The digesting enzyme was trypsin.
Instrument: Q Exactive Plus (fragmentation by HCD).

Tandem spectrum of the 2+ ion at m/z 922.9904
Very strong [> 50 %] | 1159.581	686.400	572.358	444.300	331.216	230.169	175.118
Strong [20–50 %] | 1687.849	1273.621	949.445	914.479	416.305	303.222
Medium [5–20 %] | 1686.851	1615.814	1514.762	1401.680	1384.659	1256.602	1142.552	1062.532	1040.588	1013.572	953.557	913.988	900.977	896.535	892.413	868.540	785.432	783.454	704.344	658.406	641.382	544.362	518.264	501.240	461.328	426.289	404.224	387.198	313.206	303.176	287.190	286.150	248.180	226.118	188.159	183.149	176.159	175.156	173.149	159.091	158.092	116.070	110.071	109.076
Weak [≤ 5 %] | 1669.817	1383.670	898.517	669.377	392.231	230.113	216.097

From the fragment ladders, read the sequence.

Precursor neutral mass is 1843.966 Da (m/z 922.9904, charge state 2+).

y ions: C-terminus first, starting mass water plus a proton (19.018):
y1 175.118: +156.100 = R
y2 303.176: +128.058 = Q
y3 404.224: +101.048 = T
y4 518.264: +114.040 = N
y5 704.344: +186.080 = W
y? 949.445: +245.101 = a gap consistent with M + N
y? 1062.532: +113.087 = L/I
y? 1159.581: +97.049 = P
y? 1273.621: +114.040 = N
y? 1401.680: +128.059 = Q
y? 1514.762: +113.082 = L/I
Subtract the last y ion from the whole peptide (MH+): 330.21 = T with the terminal +229.16

b series, read from the N-terminus, starting from a proton (1.007):
b1 331.216: +330.209 = T with the terminal +229.16
b2 444.300: +113.084 = L/I
b3 572.358: +128.058 = Q
b4 686.400: +114.042 = N
b5 783.454: +97.054 = P
b6 896.535: +113.081 = L/I
b7 953.557: +57.022 = G
b8 1040.588: +87.031 = S

b 1040.588 plus y 704.344 differs from the neutral mass plus two protons by 101.05 = T

Match = [+229.1629]-TIQNPIGSTWNTQR, mass (calc.) = 1843.974 Da. Telling L from I takes more than these masses.

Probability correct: 99%
Fragment assignments: y1-NH3 at 158.092, immonium W at 159.091, y1 at 175.118, int NT at 216.097, int TQ at 230.113, cleaved tag at 230.169, y2-NH3 at 286.150, y2 at 303.176, a1 at 303.222, b1 at 331.216, y3-NH3 at 387.198, y3 at 404.224, a2 at 416.305, b2-H2O at 426.289, b2 at 444.300, y4-NH3 at 501.240, y4 at 518.264, a3 at 544.362, b3 at 572.358, a4 at 658.406, b4-NH3 at 669.377, b4 at 686.400, y5 at 704.344, b5 at 783.454, a6 at 868.540, b6 at 896.535, prec-H2O++ at 913.988, prec-NH3++ at 914.479, y8 at 949.445, b7 at 953.557, b8 at 1040.588, y9 at 1062.532, y10-NH3 at 1142.552, y10 at 1159.581, y11-NH3 at 1256.602, y11 at 1273.621, y12-H2O at 1383.670, y12-NH3 at 1384.659, y12 at 1401.680, y13 at 1514.762